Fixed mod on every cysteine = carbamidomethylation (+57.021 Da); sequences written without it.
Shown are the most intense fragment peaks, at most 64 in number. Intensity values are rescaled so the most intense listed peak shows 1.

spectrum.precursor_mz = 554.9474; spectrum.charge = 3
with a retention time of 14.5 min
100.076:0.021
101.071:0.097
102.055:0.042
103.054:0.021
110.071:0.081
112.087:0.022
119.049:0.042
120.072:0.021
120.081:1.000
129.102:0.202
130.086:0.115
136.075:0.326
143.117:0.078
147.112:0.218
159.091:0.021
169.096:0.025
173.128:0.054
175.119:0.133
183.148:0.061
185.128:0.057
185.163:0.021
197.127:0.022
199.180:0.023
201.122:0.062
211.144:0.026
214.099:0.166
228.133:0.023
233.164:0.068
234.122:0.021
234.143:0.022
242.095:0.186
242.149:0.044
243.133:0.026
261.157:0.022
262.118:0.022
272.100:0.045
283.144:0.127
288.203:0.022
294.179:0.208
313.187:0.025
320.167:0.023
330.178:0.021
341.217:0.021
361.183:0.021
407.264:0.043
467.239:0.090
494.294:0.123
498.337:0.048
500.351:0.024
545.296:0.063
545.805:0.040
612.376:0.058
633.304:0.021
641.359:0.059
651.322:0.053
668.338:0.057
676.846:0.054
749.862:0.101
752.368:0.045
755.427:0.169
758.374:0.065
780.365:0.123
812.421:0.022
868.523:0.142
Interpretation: FYRPSEQNFSLFK (prob. 99%)
Formula: C79H111N19O21 | Calculated monoisotopic mass: 1661.8202 Da | Matched intensity: 65% | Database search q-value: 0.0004 | Measured neutral mass: 1661.820 Da | Order taken from the database: P4-S5, Q7-N8
Explained peaks: 101.071 -> Q immonium, 102.055 -> E immonium, 112.087 -> R-NH3 immonium, 120.081 -> F immonium, 129.102 -> y(1)-H2O, 130.086 -> y(1)-NH3, 136.075 -> Y immonium, 147.112 -> y(1), 173.128 -> internal SL-CO, 201.122 -> internal SL, 233.164 -> internal LF-CO, 234.122 -> b(3) 2+, 261.157 -> internal LF, 262.118 -> internal NF, 283.144 -> a(2), 294.179 -> y(2), 320.167 -> internal YR, 407.264 -> y(3), 467.239 -> b(3), 494.294 -> y(4), 633.304 -> b(5)-H2O, 641.359 -> y(5), 651.322 -> b(5), 668.338 -> y(11)-NH3 2+, 676.846 -> y(11) 2+, 749.862 -> b(12)-H2O 2+, 752.368 -> a(6), 758.374 -> y(12) 2+, 780.365 -> b(6)

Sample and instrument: Species in the dataset: Dictyostelium discoideum and Salmonella enterica subsp. enterica serovar Typhimurium str. 14028S. Proteolysis was carried out with trypsin. Recorded with HCD fragmentation (instrument: Q Exactive).